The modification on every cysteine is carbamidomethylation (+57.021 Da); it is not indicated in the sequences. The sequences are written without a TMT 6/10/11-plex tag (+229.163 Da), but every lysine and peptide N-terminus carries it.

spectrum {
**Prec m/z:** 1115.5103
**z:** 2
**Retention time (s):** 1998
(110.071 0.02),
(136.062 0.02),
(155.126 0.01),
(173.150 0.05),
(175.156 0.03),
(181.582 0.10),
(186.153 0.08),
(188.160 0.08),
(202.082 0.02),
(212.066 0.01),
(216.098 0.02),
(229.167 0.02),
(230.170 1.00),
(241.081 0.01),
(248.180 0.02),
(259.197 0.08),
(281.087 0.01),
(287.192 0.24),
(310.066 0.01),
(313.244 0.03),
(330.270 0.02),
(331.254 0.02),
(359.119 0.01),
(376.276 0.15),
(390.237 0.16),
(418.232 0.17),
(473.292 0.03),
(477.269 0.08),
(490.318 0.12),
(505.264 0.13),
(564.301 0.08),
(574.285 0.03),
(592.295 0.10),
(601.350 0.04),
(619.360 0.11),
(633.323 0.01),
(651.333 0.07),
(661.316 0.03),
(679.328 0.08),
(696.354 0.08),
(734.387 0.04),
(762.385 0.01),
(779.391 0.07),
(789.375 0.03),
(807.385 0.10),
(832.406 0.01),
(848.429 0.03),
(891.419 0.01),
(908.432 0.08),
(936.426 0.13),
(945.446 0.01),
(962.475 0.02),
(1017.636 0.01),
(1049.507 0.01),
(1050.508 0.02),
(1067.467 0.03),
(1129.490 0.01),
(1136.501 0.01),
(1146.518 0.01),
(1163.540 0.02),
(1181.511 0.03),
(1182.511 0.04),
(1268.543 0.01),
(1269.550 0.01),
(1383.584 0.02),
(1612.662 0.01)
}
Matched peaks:
376.276 y1 +K
490.318 y2 +N
619.360 y3 +E
734.387 y4 +D
848.429 y5 +N
962.475 y6 +N
1049.507 y7 +S
1163.540 y8 +N
287.192 b1 +G
418.232 b2 +M
505.264 b3 +S
592.295 b4 +S
679.328 b5 +S
807.385 b6 +Q
936.426 b7 +E
1067.467 b8 +M
1181.511 b9 +N
1268.543 b10 +S
473.292 y2-NH3
601.350 y3-H2O
945.446 y6-NH3
1146.518 y8-NH3
574.285 b4-H2O
661.316 b5-H2O
789.375 b6-H2O
259.197 a1
390.237 a2
477.269 a3
564.301 a4
651.333 a5
779.391 a6
908.432 a7
202.082 int NS
216.098 int SQ
359.119 int NDE
230.170 intact tag
1182.511 b9 isotope
1269.550 b10 isotope
Best hit: GMSSSQEMNSNNDENK
ID confidence: 99%
PTMs: only the fixed ones; Molecular formula: C81[13C]8H146N24[15N]2O36S2; Calculated monoisotopic mass: 2229.0044 Da; Cleavages seen: 15 of 15; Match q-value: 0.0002; From protein: Surface protein P113 (P113, Q8ILP3); Residues: 249-264; Observed mass: 2229.006 Da; Order taken from the database: none

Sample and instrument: Derived from Plasmodium falciparum 3D7. Conditions of this sample: strain: 3D7 DiCre PP7-HA:loxP; material: schizonts (saponin-lysed parasite pellet); medium: RPMI 1640 with Albumax II in human erythrocytes; extract: SMOAC phosphopeptide enrichment, basic reversed-phase fractionation; tmt channels: vehicle (DMSO) vs rapamycin-induced PP7 disruption, 5 each; fraction: fraction 4. Cleavage enzyme: trypsin. Measured on Orbitrap Eclipse (HCD).